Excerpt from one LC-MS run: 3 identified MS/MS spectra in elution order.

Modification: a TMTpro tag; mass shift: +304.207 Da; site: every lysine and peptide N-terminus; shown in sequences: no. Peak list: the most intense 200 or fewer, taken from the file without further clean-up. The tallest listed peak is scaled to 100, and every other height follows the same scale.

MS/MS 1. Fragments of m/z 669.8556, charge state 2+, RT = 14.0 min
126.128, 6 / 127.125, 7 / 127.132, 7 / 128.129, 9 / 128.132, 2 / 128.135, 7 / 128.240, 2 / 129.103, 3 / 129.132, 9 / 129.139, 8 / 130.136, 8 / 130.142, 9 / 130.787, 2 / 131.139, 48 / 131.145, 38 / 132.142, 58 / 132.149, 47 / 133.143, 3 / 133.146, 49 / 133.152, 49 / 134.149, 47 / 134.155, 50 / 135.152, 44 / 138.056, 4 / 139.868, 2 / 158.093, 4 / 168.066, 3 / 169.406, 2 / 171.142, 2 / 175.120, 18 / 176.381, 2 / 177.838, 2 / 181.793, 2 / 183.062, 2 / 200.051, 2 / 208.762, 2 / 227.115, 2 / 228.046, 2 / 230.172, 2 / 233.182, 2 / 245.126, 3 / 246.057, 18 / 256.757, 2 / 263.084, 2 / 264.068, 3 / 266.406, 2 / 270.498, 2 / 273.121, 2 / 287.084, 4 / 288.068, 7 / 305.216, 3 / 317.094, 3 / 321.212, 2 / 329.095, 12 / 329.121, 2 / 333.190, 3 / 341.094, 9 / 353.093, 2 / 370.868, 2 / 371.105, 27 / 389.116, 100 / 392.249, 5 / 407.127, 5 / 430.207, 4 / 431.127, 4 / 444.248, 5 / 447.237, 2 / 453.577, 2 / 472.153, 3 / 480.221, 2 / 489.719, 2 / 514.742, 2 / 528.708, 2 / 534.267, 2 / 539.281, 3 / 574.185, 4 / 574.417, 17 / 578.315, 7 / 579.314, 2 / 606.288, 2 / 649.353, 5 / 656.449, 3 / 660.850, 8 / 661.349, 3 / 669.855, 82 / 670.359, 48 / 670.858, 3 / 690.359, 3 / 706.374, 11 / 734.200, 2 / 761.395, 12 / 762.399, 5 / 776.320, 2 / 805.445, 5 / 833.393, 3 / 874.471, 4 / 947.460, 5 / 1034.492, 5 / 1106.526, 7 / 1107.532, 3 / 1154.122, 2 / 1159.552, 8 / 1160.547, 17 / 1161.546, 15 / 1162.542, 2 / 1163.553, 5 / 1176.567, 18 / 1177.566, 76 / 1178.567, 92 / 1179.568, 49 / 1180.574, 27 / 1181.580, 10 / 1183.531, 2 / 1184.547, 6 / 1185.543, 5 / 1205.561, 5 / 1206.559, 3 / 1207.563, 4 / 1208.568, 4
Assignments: 175.120 is y1; 333.190 is y3; 447.237 is y4; 534.267 is y5; 690.359 is y7; 761.395 is y8; 947.460 is y10; 392.249 is b1; 578.315 is b3; 649.353 is b4; 706.374 is b5; 805.445 is b6; 158.093 is y1-NH3; 245.126 is y2-NH3; 430.207 is y4-NH3; 874.471 is b7-H2O; 660.850 is precursor-H2O++; 669.855 is precursor++; 305.216 is whole tag; 126.128 is tag reporter; 127.125 is tag reporter; 127.132 is tag reporter; 128.129 is tag reporter; 128.132 is tag reporter; 128.135 is tag reporter; 129.132 is tag reporter; 129.139 is tag reporter; 130.136 is tag reporter; 130.142 is tag reporter; 131.139 is tag reporter; 131.145 is tag reporter; 132.142 is tag reporter; 132.149 is tag reporter; 133.143 is tag reporter; 133.146 is tag reporter; 133.152 is tag reporter; 134.149 is tag reporter; 134.155 is tag reporter; 135.152 is tag reporter; 579.314 is b3 M+1; 661.349 is precursor-H2O++ M+1; 670.359 is precursor++ M+1; 670.858 is precursor++ M+2; 762.399 is y8 M+1
Match: SGEAGVSNASR, almost certain, 99%

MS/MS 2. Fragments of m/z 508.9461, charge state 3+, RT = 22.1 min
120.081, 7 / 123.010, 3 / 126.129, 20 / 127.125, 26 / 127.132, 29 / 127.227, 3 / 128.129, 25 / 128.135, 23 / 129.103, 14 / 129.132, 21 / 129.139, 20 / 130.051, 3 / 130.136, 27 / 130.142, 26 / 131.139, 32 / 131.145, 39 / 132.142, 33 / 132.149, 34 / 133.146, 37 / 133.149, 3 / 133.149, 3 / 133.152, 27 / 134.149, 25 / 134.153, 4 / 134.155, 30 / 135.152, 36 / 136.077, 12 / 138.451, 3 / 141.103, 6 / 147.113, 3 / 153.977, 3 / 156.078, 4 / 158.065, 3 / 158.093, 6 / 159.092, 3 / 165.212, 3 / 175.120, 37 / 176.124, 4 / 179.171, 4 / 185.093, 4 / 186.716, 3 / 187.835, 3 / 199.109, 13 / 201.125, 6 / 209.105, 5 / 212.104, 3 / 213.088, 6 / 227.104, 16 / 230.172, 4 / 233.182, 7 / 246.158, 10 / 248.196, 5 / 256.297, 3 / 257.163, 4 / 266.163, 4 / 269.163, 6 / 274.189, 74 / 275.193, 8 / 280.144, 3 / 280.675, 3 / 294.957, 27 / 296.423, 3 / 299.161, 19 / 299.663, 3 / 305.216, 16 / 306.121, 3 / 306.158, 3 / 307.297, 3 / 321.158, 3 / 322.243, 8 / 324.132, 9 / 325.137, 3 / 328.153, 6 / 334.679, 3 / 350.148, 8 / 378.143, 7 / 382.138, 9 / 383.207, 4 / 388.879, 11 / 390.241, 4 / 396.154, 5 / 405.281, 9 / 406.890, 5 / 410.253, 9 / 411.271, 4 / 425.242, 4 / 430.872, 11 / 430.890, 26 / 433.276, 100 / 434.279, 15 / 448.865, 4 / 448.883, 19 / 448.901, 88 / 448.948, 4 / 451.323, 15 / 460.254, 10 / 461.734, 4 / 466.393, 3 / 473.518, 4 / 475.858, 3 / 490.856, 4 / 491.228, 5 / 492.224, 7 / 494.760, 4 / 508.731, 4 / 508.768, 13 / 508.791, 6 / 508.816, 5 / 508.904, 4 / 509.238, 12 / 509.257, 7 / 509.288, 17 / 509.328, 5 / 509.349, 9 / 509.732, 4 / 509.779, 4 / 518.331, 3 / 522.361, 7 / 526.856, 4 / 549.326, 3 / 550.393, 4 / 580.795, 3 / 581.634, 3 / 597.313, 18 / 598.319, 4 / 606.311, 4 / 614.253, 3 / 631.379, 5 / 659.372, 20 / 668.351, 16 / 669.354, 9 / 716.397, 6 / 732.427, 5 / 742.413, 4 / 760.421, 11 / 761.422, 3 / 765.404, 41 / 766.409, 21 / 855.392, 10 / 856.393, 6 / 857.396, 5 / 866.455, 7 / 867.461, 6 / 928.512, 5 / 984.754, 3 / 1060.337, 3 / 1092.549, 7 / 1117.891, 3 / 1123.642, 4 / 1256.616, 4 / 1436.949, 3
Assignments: 175.120 is y1; 274.189 is y2; 460.254 is y4; 597.313 is y5; 299.161 is y5++; 668.351 is y6; 334.679 is y6++; 765.404 is y7; 383.207 is y7++; 866.455 is y8; 1092.549 is y10; 433.276 is b1; 659.372 is b3; 760.421 is b4; 928.512 is b6; 158.093 is y1-NH3; 257.163 is y2-NH3; 742.413 is b4-H2O; 405.281 is a1; 631.379 is a3; 732.427 is a4; 199.109 is internal-TP; 209.105 is internal-AH; 227.104 is internal-PE; 280.144 is internal-AHA; 306.158 is internal-PAH; 324.132 is internal-HAD; 328.153 is internal-PET; 492.224 is internal-PAHAD; 305.216 is whole tag; 126.129 is tag reporter; 127.125 is tag reporter; 127.132 is tag reporter; 128.129 is tag reporter; 128.135 is tag reporter; 129.132 is tag reporter; 129.139 is tag reporter; 130.136 is tag reporter; 130.142 is tag reporter; 131.139 is tag reporter; 131.145 is tag reporter; 132.142 is tag reporter; 132.149 is tag reporter; 133.146 is tag reporter; 133.149 is tag reporter; 133.149 is tag reporter; 133.152 is tag reporter; 134.149 is tag reporter; 134.153 is tag reporter; 134.155 is tag reporter; 135.152 is tag reporter; 176.124 is y1 M+1; 275.193 is y2 M+1; 299.663 is y5++ M+1; 325.137 is internal-HAD M+1; 434.279 is b1 M+1; 598.319 is y5 M+1; 669.354 is y6 M+1; 761.422 is b4 M+1; 766.409 is y7 M+1; 867.461 is y8 M+1
Match: QPETPAHADVR, almost certain, 99%

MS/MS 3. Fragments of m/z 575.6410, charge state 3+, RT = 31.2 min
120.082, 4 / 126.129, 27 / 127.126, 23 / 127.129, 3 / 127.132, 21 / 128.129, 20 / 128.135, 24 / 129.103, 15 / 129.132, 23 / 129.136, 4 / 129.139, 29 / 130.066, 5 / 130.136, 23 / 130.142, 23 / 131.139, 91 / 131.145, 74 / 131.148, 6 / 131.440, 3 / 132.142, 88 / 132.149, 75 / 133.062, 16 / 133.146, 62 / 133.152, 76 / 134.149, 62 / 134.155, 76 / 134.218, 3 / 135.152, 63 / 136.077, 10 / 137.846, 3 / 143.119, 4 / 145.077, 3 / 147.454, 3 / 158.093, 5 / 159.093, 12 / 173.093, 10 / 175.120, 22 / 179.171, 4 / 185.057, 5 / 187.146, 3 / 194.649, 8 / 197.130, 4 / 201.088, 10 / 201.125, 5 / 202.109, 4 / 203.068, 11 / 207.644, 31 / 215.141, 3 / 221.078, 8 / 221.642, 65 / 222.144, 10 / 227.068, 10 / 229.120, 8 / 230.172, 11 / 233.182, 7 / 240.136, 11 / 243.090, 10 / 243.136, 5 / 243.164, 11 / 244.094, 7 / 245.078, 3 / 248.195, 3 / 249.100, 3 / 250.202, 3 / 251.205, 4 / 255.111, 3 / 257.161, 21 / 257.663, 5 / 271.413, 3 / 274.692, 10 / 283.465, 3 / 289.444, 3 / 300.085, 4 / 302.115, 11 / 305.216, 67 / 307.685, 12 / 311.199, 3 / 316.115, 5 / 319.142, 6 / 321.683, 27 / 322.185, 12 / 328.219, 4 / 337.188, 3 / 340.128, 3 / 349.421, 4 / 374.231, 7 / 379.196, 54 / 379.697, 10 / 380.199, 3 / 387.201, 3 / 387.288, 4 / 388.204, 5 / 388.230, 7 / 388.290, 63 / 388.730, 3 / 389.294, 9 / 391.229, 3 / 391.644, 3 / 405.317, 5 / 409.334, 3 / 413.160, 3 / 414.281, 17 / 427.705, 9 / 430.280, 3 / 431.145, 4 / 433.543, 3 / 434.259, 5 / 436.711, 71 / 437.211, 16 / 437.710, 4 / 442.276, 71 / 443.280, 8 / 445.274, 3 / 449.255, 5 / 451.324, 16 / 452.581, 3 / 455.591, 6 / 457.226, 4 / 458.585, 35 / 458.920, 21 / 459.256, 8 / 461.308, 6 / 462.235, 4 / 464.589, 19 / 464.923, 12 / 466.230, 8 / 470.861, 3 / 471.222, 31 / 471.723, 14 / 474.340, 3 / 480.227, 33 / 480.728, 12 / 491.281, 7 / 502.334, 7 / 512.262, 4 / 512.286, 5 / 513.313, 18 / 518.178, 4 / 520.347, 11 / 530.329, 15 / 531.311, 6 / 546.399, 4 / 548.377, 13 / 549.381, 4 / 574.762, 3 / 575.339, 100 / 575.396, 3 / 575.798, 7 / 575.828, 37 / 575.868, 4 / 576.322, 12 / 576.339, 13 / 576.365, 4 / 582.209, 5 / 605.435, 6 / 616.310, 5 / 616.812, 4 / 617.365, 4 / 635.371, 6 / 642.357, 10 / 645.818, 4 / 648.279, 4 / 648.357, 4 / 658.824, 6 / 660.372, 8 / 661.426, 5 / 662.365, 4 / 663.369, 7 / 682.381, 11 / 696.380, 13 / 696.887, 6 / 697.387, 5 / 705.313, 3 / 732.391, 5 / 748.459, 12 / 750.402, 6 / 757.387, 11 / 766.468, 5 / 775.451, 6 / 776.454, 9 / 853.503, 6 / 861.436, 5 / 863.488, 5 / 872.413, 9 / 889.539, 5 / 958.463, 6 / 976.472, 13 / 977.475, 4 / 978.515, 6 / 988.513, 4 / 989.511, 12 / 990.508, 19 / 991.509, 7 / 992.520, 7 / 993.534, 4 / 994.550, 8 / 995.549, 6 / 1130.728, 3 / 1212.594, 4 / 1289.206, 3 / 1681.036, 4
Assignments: 221.078 is y2; 766.468 is y4; 853.503 is y5; 1212.594 is y8; 442.276 is b1; 221.642 is b1++; 513.313 is b2; 257.161 is b2++; 642.357 is b3; 321.683 is b3++; 757.387 is b4; 379.196 is b4++; 872.413 is b5; 436.711 is b5++; 480.227 is b6++; 696.380 is b7++; 203.068 is y2-H2O; 748.459 is y4-H2O; 427.705 is b5-H2O++; 471.222 is b6-H2O++; 414.281 is a1; 316.115 is internal-AED; 431.145 is internal-AEDD; 617.365 is internal-DSK-H2O; 635.371 is internal-DSK; 661.426 is internal-KID; 750.402 is internal-DDSK; 305.216 is whole tag; 126.129 is tag reporter; 127.126 is tag reporter; 127.129 is tag reporter; 127.132 is tag reporter; 128.129 is tag reporter; 128.135 is tag reporter; 129.132 is tag reporter; 129.136 is tag reporter; 129.139 is tag reporter; 130.136 is tag reporter; 130.142 is tag reporter; 131.139 is tag reporter; 131.145 is tag reporter; 131.148 is tag reporter; 132.142 is tag reporter; 132.149 is tag reporter; 133.146 is tag reporter; 133.152 is tag reporter; 134.149 is tag reporter; 134.155 is tag reporter; 135.152 is tag reporter; 222.144 is b1++ M+1; 257.663 is b2++ M+1; 322.185 is b3++ M+1; 379.697 is b4++ M+1; 380.199 is b4++ M+2; 437.211 is b5++ M+1; 437.710 is b5++ M+2; 443.280 is b1 M+1; 471.723 is b6-H2O++ M+1; 480.728 is b6++ M+1; 696.887 is b7++ M+1; 697.387 is b7++ M+2
Match: HAEDDSKIDS, almost certain, 99%

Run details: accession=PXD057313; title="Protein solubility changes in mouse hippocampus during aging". The sample was taken from Mus musculus. The study examines how protein solubility changes in the mouse hippocampus during aging, profiling soluble and insoluble protein fractions. Samples from different ages and fractions were labelled with 18-plex TMT, pooled, and fractionated by basic pH reverse phase chromatography, so each run holds all conditions. Hippocampal tissue fractions run on short gels, in-gel trypsin digestion, TMT18-plex labelling, pooled, basic pH RP fractionation, nano C18 90 min gradient LC-MS/MS on Orbitrap Exploris 480, data-dependent HCD. Sample conditions: run type: fraction series; material: hippocampus; fraction: 20. Digested with trypsin. Instrument: Orbitrap Exploris 480, HCD.